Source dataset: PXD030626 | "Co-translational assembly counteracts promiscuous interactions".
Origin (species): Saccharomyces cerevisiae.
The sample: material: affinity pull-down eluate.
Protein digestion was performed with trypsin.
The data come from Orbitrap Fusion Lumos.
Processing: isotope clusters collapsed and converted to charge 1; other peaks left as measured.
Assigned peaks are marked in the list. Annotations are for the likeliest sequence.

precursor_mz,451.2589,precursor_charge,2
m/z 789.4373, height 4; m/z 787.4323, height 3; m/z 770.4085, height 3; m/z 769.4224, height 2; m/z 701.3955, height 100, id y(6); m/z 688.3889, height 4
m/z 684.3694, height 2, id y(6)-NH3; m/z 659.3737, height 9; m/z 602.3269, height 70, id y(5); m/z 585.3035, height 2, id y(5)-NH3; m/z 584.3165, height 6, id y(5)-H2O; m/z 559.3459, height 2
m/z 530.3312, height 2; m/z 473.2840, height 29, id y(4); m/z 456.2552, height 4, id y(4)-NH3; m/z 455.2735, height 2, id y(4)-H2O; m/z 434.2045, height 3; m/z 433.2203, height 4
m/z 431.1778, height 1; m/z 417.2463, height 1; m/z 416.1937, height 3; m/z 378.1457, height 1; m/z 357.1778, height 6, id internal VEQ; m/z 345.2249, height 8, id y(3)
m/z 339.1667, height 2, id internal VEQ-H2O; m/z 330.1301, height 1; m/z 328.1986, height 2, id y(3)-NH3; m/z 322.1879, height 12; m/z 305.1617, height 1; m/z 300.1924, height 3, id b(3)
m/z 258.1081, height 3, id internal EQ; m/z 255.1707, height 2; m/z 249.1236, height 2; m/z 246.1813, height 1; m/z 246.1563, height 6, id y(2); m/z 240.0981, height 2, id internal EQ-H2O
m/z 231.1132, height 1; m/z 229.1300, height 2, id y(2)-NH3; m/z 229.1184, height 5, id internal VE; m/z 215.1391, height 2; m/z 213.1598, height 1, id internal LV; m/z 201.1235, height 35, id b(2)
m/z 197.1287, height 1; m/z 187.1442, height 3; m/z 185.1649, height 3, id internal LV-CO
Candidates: {"SLVEQVAR": "99%"}
Precursor mass error: +0.4 ppm
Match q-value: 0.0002
Species: Saccharomyces cerevisiae
Precursor neutral mass: 900.503 Da
Stretches of unproven order: S1-L2, A7-R8